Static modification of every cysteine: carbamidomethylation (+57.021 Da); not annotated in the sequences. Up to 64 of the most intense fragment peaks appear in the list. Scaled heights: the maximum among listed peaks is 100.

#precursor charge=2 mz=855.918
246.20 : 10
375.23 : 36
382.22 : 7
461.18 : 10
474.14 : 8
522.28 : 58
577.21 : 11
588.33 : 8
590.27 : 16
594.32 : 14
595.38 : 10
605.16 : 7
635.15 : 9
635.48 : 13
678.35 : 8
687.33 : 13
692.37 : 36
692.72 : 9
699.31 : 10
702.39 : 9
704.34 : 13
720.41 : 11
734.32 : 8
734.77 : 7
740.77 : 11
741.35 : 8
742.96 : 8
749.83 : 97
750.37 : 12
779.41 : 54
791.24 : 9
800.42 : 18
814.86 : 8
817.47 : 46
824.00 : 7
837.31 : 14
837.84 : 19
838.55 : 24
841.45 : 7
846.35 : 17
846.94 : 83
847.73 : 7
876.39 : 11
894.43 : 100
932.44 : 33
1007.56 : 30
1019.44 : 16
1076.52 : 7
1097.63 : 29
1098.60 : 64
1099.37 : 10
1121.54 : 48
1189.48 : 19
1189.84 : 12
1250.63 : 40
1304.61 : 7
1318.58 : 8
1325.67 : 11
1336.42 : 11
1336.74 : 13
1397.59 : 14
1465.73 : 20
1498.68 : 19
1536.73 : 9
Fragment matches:
246.20 → y(2)
375.23 → y(3)
522.28 → y(4)
635.48 → y(5)
692.37 → y(6)
779.41 → y(7)
894.43 → y(8)
1007.56 → y(9)
1121.54 → y(10)
1250.63 → y(11)
1397.59 → y(12)
699.31 → y(12)²⁺
1498.68 → y(13)
749.83 → y(13)²⁺
461.18 → b(4)
590.27 → b(5)
704.34 → b(6)
817.47 → b(7)
932.44 → b(8)
1019.44 → b(9)
1076.52 → b(10)
1189.48 → b(11)
1336.74 → b(12)
1465.73 → b(13)
1536.73 → b(14)
876.39 → y(8)-H2O
687.33 → b(6)-NH3
800.42 → b(7)-NH3
1318.58 → b(12)-H2O
846.94 → precursor-H2O²⁺
Peptide call: VITM[+15.9949]ENLDSGLFEAR
Match probability: 99%
Runners-up: none
PTMs: oxidation on M4
Calculated mass: 1709.8294 Da
Explained intensity: 68%
Taxon: Prymnesium parvum
Precursor neutral mass: 1709.821 Da
Order not fixed by the main ion series: V1-I2

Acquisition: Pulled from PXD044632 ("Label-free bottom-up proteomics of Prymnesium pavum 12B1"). The sample analysed here came from Prymnesium parvum. The sample: strain: 12B1; material: lyophilized cell pellet; extract: tryptic peptides (urea/SDS lysate). Enzymatic digestion was performed using trypsin. Spectra were recorded on Orbitrap Fusion using CID fragmentation. Fragment m/z values are accurate only to about 0.5.